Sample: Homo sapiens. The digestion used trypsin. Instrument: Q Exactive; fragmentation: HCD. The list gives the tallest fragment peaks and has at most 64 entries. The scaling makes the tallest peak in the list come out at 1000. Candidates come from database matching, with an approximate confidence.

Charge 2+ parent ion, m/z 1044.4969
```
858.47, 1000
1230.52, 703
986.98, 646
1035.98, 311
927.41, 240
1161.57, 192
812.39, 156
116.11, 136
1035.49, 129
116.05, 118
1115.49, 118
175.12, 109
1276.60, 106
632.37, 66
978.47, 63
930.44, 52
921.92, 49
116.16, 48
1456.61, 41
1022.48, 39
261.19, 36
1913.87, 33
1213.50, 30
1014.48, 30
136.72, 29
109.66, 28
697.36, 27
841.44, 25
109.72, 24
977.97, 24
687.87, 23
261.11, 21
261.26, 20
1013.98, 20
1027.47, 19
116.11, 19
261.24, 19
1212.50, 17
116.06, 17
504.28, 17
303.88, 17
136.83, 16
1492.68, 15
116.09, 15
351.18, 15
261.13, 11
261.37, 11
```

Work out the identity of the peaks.
y1 175.12, y4 504.28, y5 632.37, b6 697.36, b7 812.39, y7-NH3 841.44, y7 858.47, y16-NH3++ 921.92, b8 927.41, y16++ 930.44, y17-H2O++ 977.97, y17-NH3++ 978.47, y17++ 986.98, precursor-H2O++ 1035.49, precursor-NH3++ 1035.98, b10 1115.49, y10 1161.57, b11-H2O 1212.50, b11-NH3 1213.50, b11 1230.52, y11 1276.60, b13 1456.61, y13 1492.68, b17 1913.87

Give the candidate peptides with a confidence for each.
  DLPNRTDDTSDPEKTVER [0.99]

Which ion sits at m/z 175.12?
That peak, m/z 175.12, is y1: the last residue (R), charge 1+.

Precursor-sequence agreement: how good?
Compared with the calculated m/z (1044.4956), the error amounts to +1.2 ppm.

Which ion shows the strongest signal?
m/z 858.47 is labelled y7, which refers to the last 7 residues (PEKTVER), charge 1+.